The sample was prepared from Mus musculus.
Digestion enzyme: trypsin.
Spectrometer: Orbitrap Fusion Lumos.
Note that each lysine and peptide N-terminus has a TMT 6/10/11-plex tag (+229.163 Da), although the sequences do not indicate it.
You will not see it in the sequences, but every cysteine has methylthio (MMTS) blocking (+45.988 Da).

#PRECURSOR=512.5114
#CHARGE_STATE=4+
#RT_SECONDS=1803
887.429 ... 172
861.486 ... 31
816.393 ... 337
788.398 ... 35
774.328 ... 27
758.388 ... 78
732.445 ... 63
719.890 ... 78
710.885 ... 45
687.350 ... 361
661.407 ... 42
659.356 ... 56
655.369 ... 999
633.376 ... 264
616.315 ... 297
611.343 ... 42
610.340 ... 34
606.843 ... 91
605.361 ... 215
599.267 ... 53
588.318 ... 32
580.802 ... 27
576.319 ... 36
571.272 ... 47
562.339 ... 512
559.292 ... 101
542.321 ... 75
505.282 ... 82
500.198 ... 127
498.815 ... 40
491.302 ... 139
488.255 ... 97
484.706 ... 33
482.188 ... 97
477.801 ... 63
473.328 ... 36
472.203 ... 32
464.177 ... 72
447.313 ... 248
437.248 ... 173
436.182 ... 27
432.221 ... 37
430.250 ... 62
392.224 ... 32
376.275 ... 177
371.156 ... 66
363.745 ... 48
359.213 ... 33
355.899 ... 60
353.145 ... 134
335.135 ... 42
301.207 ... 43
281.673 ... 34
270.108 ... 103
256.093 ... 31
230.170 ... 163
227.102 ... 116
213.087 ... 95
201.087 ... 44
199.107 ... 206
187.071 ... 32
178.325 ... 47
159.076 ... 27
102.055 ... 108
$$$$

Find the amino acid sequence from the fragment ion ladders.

The 4+ precursor ion, m/z 512.5114, has neutral mass 2046.016 Da.

y ladder, starting at 19.018 for water plus a proton, read from the C-terminus:
y2 447.313: +428.295 = a gap that may be A + K(+229.16) (this step gives no order)
y3 562.339: +115.026 = D
y4 633.376: +71.037 = A
y5 732.445: +99.069 = V
y6 861.486: +129.041 = E
From the last y ion to the whole peptide (MH+): 1185.54 = an unresolved gap

b ladder, read from the N-terminal end, beginning with a proton (1.007):
b1 359.213: +358.206 = E with the terminal +229.16
b2 488.255: +129.042 = E
b3 616.315: +128.060 = Q
b4 687.350: +71.035 = A
b5 816.393: +129.043 = E

b 816.393 plus y 861.486 differs from the neutral mass plus two protons by 370.15 = an unresolved gap

These singly charged ions give only part of the sequence: EEQAE<gap 370.15>EVAD<gap 428.295>.

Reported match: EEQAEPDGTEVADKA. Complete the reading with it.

370.15 Da is PDGT, whose residues add up to 370.149.
428.295 Da is K(+229.16)A, whose residues add up to 428.295.
Peptide mass: 2046.016 Da (calculated).

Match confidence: 0.99
Matched peaks:
562.339  y3
687.350  b4
816.393  b5
616.315  b3
633.376  y4
447.313  y2
230.170  intact tag
500.198  int PDGTE
102.055  immonium E
270.108  int PDG
488.255  b2
371.156  int PDGT
732.445  y5
659.356  a4
599.267  int PDGTEV
788.398  a5
281.673  y3++
359.213  b1
588.318  a3
861.486  y6